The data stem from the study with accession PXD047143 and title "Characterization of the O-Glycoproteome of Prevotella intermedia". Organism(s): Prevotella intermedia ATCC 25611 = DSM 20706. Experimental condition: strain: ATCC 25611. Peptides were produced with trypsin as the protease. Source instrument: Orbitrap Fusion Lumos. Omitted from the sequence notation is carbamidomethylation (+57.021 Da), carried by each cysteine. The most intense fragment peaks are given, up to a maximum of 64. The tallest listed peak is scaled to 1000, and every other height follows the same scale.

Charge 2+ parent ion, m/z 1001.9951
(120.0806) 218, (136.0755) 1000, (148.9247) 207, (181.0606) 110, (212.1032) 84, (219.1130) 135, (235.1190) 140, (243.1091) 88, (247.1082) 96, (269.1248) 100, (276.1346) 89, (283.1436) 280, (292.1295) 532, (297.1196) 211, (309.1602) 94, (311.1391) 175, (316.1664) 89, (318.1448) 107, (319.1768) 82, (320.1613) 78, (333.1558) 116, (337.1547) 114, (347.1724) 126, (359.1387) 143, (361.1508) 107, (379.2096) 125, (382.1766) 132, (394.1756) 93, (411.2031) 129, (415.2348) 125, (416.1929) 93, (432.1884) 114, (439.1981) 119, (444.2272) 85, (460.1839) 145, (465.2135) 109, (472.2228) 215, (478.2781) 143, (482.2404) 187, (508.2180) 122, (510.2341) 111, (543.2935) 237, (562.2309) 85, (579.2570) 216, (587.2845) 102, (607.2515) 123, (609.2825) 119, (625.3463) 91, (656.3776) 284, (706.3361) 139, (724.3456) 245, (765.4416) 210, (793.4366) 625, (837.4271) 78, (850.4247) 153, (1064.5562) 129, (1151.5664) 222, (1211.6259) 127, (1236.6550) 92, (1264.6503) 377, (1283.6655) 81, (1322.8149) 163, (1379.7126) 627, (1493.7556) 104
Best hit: GAYFANPAFVQIHPTCIP, near certain
PTMs: only the fixed ones
Monoisotopic mass: 2001.9771 Da
Mass error: -0.7 ppm
Backbone bonds with an ion: 9 of 17
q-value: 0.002
Source protein: succinate dehydrogenase (sdhA, A0A0S3UKA6)
Position in protein: 256-273
Observed mass: 2001.976 Da
Assigned peaks: y5+ 587.2845, y6+ 724.3456, y7+ 837.4271, y9+ 1064.5562, y10+ 1211.6259, y12+ 1379.7126, y13+ 1493.7556, b3+ 292.1295, b4+ 439.1981, b5+ 510.2341, y4-H2O+ 472.2228, y6-H2O+ 706.3361, y11-H2O+ 1264.6503, b6-NH3+ 607.2515, a4+ 411.2031, a5+ 482.2404, int. PAF 316.1664, int. FAN 333.1558, int. PTC 359.1387, int. QIH 379.2096, int. AYF 382.1766, int. PAFV 415.2348, int. VQIH 478.2781, int. PAFVQ 543.2935, int. PAFVQI 656.3776, imm. F 120.0806, imm. Y 136.0755